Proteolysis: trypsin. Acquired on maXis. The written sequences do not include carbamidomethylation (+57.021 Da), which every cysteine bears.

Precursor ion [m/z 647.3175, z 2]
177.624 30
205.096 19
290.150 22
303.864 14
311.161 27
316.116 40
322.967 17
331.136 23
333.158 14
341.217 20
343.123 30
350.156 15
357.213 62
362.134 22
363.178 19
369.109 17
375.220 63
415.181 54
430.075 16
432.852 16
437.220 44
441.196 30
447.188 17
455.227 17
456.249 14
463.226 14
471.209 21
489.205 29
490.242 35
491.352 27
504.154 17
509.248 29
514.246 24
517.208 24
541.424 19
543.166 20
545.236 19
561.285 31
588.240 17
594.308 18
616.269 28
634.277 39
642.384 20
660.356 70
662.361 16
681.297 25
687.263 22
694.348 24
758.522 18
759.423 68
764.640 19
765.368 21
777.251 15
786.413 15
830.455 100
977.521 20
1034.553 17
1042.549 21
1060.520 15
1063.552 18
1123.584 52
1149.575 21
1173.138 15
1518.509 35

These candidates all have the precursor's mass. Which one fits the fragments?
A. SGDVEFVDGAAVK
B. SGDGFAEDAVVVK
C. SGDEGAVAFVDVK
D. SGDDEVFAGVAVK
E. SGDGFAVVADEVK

Candidate E.

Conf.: confident, 99%
Labelled peaks: 375.220 [y3]; 490.242 [y4]; 561.285 [y5]; 660.356 [y6]; 759.423 [y7]; 830.455 [y8]; 977.521 [y9]; 1034.553 [y10]; 1149.575 [y11]; 634.277 [b7]; 357.213 [y3-H2O]; 517.208 [b6-H2O]; 616.269 [b7-H2O]; 341.217 [AVVA internal]; 415.181 [VADE internal]